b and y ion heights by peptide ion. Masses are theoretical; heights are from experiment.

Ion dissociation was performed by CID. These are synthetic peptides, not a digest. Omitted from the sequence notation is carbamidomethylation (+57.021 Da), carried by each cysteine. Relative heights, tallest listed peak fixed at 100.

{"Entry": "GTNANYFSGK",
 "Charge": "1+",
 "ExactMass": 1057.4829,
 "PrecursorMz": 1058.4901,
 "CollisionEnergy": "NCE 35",
 "peak_list": [[344.156,2,"b4"],[438.235,99,"y4"],[458.199,9,"b5"],[601.298,100,"y5"],[621.263,38,"b6"],[715.341,87,"y6"],[768.331,57,"b7"],[786.378,63,"y7"],[855.363,27,"b8"],[900.421,62,"y8"],[912.385,25,"b9"],[1001.469,6,"y9"]]}

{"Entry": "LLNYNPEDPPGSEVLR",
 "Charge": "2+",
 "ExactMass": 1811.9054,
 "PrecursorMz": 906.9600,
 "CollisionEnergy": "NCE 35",
 "peak_list": [[341.218,3,"b3"],[504.282,3,"b4"],[516.314,2,"y4"],[598.301,1,"y11++"],[618.325,17,"b5"],[655.323,2,"y12++"],[660.367,2,"y6"],[715.377,1,"b6"],[757.420,4,"y7"],[793.876,5,"y14++"],[844.420,4,"b7"],[850.418,2,"y15++"],[854.473,100,"y8"],[959.447,51,"b8"],[969.500,8,"y9"],[1098.543,2,"y10"],[1195.595,60,"y11"],[1309.638,15,"y12"],[1472.702,3,"y13"],[1638.801,2,"b15"]]}

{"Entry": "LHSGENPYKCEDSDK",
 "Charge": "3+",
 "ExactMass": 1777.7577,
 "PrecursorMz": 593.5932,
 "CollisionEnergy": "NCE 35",
 "peak_list": [[251.150,15,"b2"],[319.648,3,"b6++"],[338.182,1,"b3"],[349.172,8,"y3"],[464.199,2,"y4"],[524.246,1,"b5"],[571.245,4,"y9++"],[628.267,8,"y10++"],[638.289,3,"b6"],[715.804,5,"b12++"],[721.299,15,"y12++"],[753.272,6,"y6"],[764.815,100,"y13++"],[816.833,5,"b14++"],[833.344,2,"y14++"],[881.367,4,"y7"],[898.405,2,"b8"]]}

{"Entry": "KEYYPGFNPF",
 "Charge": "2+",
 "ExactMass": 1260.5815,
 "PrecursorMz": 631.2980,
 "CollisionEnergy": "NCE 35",
 "peak_list": [[258.145,4,"b2"],[263.139,40,"y2"],[377.182,13,"y3"],[421.208,11,"b3"],[500.232,3,"b8++"],[548.759,14,"b9++"],[581.272,2,"y5"],[584.271,90,"b4"],[678.325,100,"y6"],[681.324,4,"b5"],[738.346,2,"b6"],[841.388,13,"y7"],[885.414,23,"b7"],[999.457,50,"b8"],[1004.451,1,"y8"]]}

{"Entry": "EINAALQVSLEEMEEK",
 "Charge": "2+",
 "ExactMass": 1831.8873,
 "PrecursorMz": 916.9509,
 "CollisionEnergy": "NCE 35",
 "peak_list": [[276.155,2,"y2"],[357.177,2,"b3"],[405.198,5,"y3"],[428.214,3,"b4"],[499.251,11,"b5"],[536.238,10,"y4"],[611.287,1,"y10++"],[612.335,13,"b6"],[665.281,17,"y5"],[667.829,2,"y11++"],[740.394,12,"b7"],[794.324,24,"y6"],[795.888,11,"y14++"],[839.462,34,"b8"],[907.408,19,"y7"],[926.494,2,"b9"],[994.440,100,"y8"],[1039.578,4,"b10"],[1093.508,49,"y9"],[1168.621,9,"b11"],[1221.567,48,"y10"],[1297.663,6,"b12"],[1334.651,36,"y11"],[1405.688,14,"y12"],[1428.704,5,"b13"],[1476.725,4,"y13"],[1557.746,3,"b14"],[1590.768,2,"y14"],[1686.789,3,"b15"]]}

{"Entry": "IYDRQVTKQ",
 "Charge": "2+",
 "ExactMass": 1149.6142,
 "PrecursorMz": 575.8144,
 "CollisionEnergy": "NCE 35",
 "peak_list": [[275.171,14,"y2"],[277.155,7,"b2"],[376.219,20,"y3"],[380.227,15,"y6++"],[388.208,2,"b6++"],[392.182,5,"b3"],[437.741,8,"y7++"],[438.732,3,"b7++"],[475.287,7,"y4"],[502.780,55,"b8++"],[519.272,21,"y8++"],[548.283,18,"b4"],[603.346,1,"y5"],[676.341,9,"b5"],[759.447,14,"y6"],[775.410,71,"b6"],[874.474,19,"y7"],[876.457,97,"b7"],[1004.552,100,"b8"]]}